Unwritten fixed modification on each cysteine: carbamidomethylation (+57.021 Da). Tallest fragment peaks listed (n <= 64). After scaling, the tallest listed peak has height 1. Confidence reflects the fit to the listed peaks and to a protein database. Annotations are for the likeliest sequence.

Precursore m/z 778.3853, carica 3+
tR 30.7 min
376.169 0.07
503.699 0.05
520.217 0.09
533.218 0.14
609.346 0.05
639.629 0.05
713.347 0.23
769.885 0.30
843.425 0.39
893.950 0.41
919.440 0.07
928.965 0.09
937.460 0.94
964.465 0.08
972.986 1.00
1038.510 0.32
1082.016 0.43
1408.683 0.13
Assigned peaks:
y12++	713.347
y13++	769.885
y14++	843.425
y15++	893.950
y16-NH3++	928.965
y16++	937.460
y17-NH3++	964.465
y17++	972.986
y18++	1038.510
y19++	1082.016
y12-NH3	1408.683
Potential peptides:
1. GLSMASTFIGNSTSIQEMFRR, probability 90%
PTMs: none | Formula: C99H161N29O32S2 | Calculated mass: 2332.1304 Da | Error: +1.6 ppm | Matched intensity: 89% | Bond coverage: 8 of 20 | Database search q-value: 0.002 | Neutral mass: 2332.134 Da

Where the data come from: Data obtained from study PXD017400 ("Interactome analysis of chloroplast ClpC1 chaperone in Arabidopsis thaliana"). Source species: Arabidopsis thaliana. Experimental condition: material: rosette leaf, StrepTactin affinity eluate. Proteolysis: trypsin. Acquisition was done on Q Exactive.